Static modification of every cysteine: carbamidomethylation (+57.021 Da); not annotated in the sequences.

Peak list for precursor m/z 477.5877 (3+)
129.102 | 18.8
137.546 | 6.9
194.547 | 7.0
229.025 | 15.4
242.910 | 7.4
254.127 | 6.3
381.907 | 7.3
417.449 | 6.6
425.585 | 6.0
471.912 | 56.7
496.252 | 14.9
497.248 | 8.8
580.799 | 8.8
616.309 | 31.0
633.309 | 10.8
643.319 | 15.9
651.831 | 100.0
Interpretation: KAARELEHSRYA
Match confidence: high
Competing matches: none in contention
Mods: none; Elemental formula: C61H99N21O19; Mass error: -0.9 ppm; Cleavages seen: 5 of 11; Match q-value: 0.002; Observed mass: 1429.741 Da; Residues the ladder does not order: R4-E7, S9-A12
Annotated peaks:
- 471.912: parent-NH3+++
- 496.252: y4
- 580.799: y9++
- 616.309: y10++
- 633.309: y5
- 643.319: y11-NH3++
- 651.831: y11++

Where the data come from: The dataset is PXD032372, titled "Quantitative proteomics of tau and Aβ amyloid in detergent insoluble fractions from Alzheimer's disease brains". The sample analysed here came from Homo sapiens. Conditions of this sample: material: frontal cortex; clinical group: Alzheimer's disease. Digestion of the proteins employed Lys-N. Tandem mass spectra were obtained on Orbitrap Eclipse by means of HCD fragmentation.